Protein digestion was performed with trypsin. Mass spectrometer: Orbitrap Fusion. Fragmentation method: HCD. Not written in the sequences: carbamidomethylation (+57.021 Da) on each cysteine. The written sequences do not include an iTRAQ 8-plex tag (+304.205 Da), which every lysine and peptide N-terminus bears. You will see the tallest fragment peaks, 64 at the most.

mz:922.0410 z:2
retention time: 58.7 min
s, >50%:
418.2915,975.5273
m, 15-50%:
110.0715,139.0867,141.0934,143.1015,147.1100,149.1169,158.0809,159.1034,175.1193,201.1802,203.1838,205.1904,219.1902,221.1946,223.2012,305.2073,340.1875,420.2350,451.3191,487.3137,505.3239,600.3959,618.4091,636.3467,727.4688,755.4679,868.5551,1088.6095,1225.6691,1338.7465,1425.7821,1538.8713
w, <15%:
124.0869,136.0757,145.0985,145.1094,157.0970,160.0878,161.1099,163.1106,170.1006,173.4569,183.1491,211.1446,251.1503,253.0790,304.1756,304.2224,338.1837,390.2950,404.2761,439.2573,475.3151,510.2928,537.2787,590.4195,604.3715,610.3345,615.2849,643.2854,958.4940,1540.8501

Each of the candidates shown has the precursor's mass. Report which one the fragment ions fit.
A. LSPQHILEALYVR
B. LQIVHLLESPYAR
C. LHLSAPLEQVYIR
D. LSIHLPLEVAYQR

Best fit: D

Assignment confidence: 98%
Assigned peaks: 175.1193 = y1, 537.2787 = y4, 636.3467 = y5, 975.5273 = y8, 1088.6095 = y9, 1225.6691 = y10, 1338.7465 = y11, 1425.7821 = y12, 418.2915 = b1, 505.3239 = b2, 618.4091 = b3, 755.4679 = b4, 868.5551 = b5, 604.3715 = b8^2+, 958.4940 = y8-NH3, 487.3137 = b2-H2O, 600.3959 = b3-H2O, 590.4195 = a3, 183.1491 = int LP-CO, 211.1446 = int LP, 251.1503 = int IH, 338.1837 = int SIH, 340.1875 = int PLE, 439.2573 = int PLEV, 510.2928 = int PLEVA, 110.0715 = imm(H), 136.0757 = imm(Y)